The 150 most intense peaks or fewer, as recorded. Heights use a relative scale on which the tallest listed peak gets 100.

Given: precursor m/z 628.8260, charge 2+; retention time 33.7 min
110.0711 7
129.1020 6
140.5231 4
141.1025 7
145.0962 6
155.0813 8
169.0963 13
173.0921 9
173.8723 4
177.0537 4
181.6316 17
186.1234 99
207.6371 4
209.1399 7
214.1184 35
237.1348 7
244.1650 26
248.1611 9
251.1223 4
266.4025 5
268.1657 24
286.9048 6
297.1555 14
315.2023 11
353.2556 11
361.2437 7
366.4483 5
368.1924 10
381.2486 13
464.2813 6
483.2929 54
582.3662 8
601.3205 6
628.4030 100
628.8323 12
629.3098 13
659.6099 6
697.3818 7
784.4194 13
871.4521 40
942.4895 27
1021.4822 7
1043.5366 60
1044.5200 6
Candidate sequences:
1. NVTASSDVPAAPK	secure, 99%
Modified residues: none
Calculated monoisotopic mass: 1255.6408 Da
Precursor mass error: -2.7 ppm
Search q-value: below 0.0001
Protein match: At5g24165 (At5g24165, Q8LDQ8)
Protein positions: 32-44
Taxon: Arabidopsis thaliana
Order taken from the database: N1-V2, P9-A10, P12-K13
Fragment matches:
186.1234: a2
1043.5366: y11
483.2929: y5
871.4521: y9
214.1184: b2
942.4895: y10
244.1650: y2
268.1657: internal-VPA
297.1555: b3-18
784.4194: y8
169.0963: internal-PA
315.2023: y3
368.1924: b4-18
173.0921: internal-TA
155.0813: internal-TA-18
582.3662: y6
697.3818: y7
141.1025: internal-PA-28
145.0962: internal-TA-28
129.1020: y1-18

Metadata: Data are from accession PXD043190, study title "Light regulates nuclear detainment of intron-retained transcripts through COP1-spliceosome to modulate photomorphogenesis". Derived from Arabidopsis thaliana. Sample conditions: genotype: DCS1 overexpression (YFP tag); treatment: immunoprecipitation bait DCS1 (YFP tag). The sample was digested using trypsin. The spectra come from Orbitrap Fusion, and fragmentation was by HCD.